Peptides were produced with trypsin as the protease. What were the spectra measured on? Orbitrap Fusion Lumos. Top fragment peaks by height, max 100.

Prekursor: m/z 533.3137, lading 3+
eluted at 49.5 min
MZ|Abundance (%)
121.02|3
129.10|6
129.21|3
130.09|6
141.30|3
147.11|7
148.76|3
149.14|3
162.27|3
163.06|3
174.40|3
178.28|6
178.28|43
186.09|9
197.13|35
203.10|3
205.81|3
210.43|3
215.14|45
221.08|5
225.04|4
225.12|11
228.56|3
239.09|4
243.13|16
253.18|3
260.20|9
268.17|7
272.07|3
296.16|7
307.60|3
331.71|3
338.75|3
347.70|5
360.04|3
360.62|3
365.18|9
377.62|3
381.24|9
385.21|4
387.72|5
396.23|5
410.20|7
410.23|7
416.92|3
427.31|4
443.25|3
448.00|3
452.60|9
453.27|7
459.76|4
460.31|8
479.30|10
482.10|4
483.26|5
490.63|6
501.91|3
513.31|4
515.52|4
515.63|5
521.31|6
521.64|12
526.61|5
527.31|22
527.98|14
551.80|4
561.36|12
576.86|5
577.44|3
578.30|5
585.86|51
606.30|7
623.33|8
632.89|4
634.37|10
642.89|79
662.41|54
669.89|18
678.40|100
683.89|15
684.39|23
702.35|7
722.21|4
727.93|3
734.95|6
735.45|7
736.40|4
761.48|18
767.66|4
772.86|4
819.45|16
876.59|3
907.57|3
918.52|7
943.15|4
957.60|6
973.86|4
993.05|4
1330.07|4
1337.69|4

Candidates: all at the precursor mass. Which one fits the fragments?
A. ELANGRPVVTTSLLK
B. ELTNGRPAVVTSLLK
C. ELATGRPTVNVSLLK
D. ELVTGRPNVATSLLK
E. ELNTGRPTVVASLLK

ELANGRPVVTTSLLK, choice A. A count of matched b and y ions gives 15 for A, 7 for B, 7 for C, 8 for D and 6 for E.

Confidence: 0.99
Fragment annotation: 147.11 [y1 +K] | 260.20 [y2 +L] | 460.31 [y4 +SL] | 561.36 [y5 +T] | 662.41 [y6 +T] | 331.71 [y6^2+] | 761.48 [y7 +V] | 381.24 [y7^2+] | 957.60 [y9 +PV] | 479.30 [y9^2+] | 585.86 [y11^2+ +GR] | 642.89 [y12^2+ +N] | 678.40 [y13^2+ +A] | 452.60 [y13^3+] | 734.95 [y14^2+ +L] | 243.13 [b2 +EL] | 129.10 [y1-H2O] | 130.09 [y1-NH3] | 576.86 [y11-H2O^2+] | 634.37 [y12-NH3^2+] | 669.89 [y13-NH3^2+] | 225.12 [b2-H2O] | 296.16 [b3-H2O] | 410.20 [b4-H2O] | 623.33 [b6-H2O] | 819.45 [b8-H2O] | 410.23 [b8-H2O^2+] | 918.52 [b9-H2O] | 459.76 [b9-H2O^2+] | 215.14 [a2] | 527.31 [prec-H2O^3+] | 186.09 [internal-AN] | 197.13 [internal-PV] | 203.10 [internal-TT] | 735.45 [y14^2+ M+1]